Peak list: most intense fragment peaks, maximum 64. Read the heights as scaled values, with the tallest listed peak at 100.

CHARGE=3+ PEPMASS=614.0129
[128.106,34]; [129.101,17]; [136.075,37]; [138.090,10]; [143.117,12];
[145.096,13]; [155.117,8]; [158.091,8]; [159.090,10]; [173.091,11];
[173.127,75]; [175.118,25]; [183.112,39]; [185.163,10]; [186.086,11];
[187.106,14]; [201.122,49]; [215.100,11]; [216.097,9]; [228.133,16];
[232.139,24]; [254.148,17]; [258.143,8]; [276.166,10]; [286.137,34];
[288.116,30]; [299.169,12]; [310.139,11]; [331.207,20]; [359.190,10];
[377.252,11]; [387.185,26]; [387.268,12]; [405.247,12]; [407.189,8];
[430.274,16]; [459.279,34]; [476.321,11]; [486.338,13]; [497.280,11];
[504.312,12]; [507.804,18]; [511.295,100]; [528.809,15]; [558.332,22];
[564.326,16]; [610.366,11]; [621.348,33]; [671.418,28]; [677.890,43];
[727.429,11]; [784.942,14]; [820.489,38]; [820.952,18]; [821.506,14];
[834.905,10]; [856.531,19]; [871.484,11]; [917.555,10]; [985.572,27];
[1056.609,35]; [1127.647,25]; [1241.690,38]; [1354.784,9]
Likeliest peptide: VTADVINAAEK(+57.02)LQVVGR (prob. 90%)
Elemental formula: C79H138N24O26
Monoisotopic mass: 1839.0214 Da
Error: -2.5 ppm
Explained intensity: 59%
Bond coverage: 15 of 16
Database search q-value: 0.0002
Protein's organism: Homo sapiens
Observed mass: 1839.017 Da
Interpreted peaks: 145.096: int(TA-CO), 158.091: y1-NH3, 173.091: int(TA), 173.127: a2, 175.118: y1, 183.112: b2-H2O, 186.086: int(NA), 187.106: int(DV-CO), 201.122: b2, 215.100: int(DV), 228.133: int(IN), 232.139: y2, 254.148: b3-H2O, 286.137: int(ADV), 288.116: int(TAD), 299.169: int(INA), 331.207: y3, 359.190: a4, 387.185: b4, 430.274: y4, 528.809: y9++, 558.332: y5, 564.326: y10++, 621.348: y11++, 671.418: y6, 677.890: y12++, 727.429: y13++, 784.942: y14++, 856.531: y7, 985.572: y8, 1056.609: y9, 1127.647: y10, 1241.690: y11

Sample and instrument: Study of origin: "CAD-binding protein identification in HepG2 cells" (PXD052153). The sample under study is from Homo sapiens. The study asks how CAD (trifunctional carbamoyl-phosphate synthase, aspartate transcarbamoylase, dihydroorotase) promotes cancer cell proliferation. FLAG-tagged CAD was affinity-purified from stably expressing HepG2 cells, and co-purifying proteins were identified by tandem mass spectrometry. The sample: strain: HepG2; material: cell lysate; genotype: stable expression of FLAG-tagged CAD; treatment: pull-down with bait FLAG-CAD; extract: anti-FLAG M2 affinity purification, on-bead tryptic digest. enzyme=trypsin. Acquisition: HCD on Q Exactive.